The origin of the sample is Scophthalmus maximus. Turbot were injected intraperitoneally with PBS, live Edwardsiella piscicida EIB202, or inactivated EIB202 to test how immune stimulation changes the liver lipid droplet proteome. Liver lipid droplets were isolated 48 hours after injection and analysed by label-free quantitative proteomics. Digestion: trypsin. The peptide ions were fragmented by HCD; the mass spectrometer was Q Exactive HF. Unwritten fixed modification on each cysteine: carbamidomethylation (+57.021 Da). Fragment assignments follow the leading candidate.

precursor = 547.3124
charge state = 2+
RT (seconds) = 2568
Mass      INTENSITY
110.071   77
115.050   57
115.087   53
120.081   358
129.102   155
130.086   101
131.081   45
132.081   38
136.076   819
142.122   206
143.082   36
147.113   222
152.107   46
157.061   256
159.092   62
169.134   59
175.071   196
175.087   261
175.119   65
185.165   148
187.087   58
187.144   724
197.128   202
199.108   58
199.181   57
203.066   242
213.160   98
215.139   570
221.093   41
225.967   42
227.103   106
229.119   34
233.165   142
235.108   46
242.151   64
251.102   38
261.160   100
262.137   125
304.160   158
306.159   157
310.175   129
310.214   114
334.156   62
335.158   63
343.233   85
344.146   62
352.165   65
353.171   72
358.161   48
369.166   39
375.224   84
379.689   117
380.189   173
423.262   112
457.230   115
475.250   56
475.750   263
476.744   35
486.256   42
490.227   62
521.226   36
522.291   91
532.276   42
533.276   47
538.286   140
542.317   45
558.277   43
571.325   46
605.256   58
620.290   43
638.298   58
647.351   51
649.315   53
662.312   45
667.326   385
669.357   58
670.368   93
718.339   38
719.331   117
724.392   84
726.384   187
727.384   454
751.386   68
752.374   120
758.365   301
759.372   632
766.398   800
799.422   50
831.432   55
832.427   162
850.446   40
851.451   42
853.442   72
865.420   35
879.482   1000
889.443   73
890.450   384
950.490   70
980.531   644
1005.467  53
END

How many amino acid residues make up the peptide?
9 residues.

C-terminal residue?
Lysine, K.

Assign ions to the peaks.
y1-H2O 129.102
y1-NH3 130.086
Imm-Y 136.076
y1 147.113
int(IV-CO) 185.165
a2 187.144
b2-H2O 197.128
int(IV) 213.160
b2 215.139
int(VE) 229.119
y2 310.175
b3-H2O 310.214
int(VED) 344.146
int(EDL) 358.161
y3 423.262
int(IVED) 457.230
int(EDLY) 521.226
y4 538.286
y5-H2O 649.315
y5 667.326
y6 766.398
y7 879.482
y8 980.531

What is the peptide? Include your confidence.
1. ITIVEDLYK (prob. 0.99)
Likely co-fragmented peptide: SDYGFFIDK, 2+, precursor 546.26. Ions: b2 203.066, y3 375.224, y4 522.291, y5 669.357, y6 726.384, y7 889.443